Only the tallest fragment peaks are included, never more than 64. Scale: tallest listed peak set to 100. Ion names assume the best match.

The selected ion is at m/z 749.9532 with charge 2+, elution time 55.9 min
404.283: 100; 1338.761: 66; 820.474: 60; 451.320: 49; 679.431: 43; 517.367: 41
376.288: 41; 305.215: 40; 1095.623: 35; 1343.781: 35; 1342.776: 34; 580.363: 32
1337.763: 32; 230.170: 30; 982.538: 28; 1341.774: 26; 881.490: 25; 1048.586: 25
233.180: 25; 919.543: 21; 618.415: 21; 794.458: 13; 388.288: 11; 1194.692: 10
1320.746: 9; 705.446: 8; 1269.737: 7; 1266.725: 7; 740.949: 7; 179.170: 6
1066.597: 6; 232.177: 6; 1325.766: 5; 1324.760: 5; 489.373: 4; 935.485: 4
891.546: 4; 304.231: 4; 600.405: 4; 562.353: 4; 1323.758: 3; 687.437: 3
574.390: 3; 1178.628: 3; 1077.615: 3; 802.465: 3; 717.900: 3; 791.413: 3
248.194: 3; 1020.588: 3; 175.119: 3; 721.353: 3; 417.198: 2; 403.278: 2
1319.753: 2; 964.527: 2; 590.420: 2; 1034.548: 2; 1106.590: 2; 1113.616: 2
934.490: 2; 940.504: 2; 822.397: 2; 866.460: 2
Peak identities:
451.32 y(1)
580.36 y(2)
679.43 y(3)
794.46 y(4)
881.49 y(5)
982.54 y(6)
1095.62 y(7)
404.28 b(1)
517.37 b(2)
618.42 b(3)
705.45 b(4)
820.47 b(5)
919.54 b(6)
1048.59 b(7)
562.35 y(2)-H2O
964.53 y(6)-H2O
1077.62 y(7)-H2O
600.41 b(3)-H2O
687.44 b(4)-H2O
802.47 b(5)-H2O
376.29 a(1)
489.37 a(2)
590.42 a(3)
891.55 a(6)
1020.59 a(7)
740.95 prec-H2O²⁺
417.20 LTSD internal
305.22 whole tag
Shortlist:
- (tmtpro)-VLTSDVEK(tmtpro) (99%)
Modified residues: a TMTpro tag on the N-terminus and a TMTpro tag on K8
Chemical formula: C54[13C]14H117N11[15N]4O21
Monoisotopic mass: 1497.8900 Da
Mass error: +1.3 ppm
Matched intensity: 63%
Bonds covered: 7 of 7
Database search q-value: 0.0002
Protein: NADP-dependent malic enzyme, mitochondrial (ME3, Q16798)
Position in protein: 124-131
Observed mass: 1497.892 Da

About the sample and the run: The sample: organism: Homo sapiens; influenza A virus; strain: A549; material: cells; fraction: F14. The proteins were cleaved with trypsin. Tandem mass spectra were obtained by HCD.